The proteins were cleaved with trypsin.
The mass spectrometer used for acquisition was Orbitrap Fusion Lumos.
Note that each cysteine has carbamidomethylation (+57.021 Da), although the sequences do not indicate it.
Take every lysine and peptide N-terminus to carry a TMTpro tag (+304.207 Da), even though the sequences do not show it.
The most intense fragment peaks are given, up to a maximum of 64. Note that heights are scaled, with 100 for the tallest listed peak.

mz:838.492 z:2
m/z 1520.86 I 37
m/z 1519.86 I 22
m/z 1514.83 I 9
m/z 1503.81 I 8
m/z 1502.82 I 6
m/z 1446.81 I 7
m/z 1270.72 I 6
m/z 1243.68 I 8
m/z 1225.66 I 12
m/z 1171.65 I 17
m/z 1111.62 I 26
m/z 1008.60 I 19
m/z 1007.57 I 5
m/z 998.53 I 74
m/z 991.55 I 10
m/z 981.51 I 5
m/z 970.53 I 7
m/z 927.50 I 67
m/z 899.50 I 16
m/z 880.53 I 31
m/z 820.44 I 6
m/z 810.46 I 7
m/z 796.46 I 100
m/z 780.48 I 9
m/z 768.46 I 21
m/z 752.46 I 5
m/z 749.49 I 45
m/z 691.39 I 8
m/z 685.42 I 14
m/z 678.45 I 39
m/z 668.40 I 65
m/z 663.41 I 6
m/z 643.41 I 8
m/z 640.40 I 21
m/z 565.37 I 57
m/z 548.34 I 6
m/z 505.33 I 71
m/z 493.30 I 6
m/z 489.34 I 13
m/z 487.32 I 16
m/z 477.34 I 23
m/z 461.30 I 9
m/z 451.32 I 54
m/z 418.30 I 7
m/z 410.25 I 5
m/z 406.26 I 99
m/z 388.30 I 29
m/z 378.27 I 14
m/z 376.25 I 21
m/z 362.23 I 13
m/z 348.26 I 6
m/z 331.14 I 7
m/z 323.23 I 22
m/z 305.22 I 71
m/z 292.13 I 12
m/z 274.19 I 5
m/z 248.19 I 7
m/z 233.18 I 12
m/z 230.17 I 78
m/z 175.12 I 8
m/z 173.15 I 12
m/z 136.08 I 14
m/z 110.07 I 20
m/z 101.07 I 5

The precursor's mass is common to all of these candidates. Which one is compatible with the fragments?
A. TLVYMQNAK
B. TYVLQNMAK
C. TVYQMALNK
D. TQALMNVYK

C, which is TVYQMALNK. b and y ions that find a matching peak: 4 for A, 6 for B, 15 for C and 4 for D.

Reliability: secure, 99%
Annotated peaks: 451.32 -> y1 | 565.37 -> y2 | 678.45 -> y3 | 749.49 -> y4 | 880.53 -> y5 | 1171.65 -> y7 | 1270.72 -> y8 | 406.26 -> b1 | 505.33 -> b2 | 668.40 -> b3 | 796.46 -> b4 | 927.50 -> b5 | 998.53 -> b6 | 1111.62 -> b7 | 1225.66 -> b8 | 548.34 -> y2-NH3 | 991.55 -> y6-NH3 | 487.32 -> b2-H2O | 981.51 -> b6-NH3 | 378.27 -> a1 | 477.34 -> a2 | 640.40 -> a3 | 768.46 -> a4 | 899.50 -> a5 | 292.13 -> internal YQ | 331.14 -> internal QMA | 101.07 -> imm(Q) | 136.08 -> imm(Y) | 305.22 -> intact tag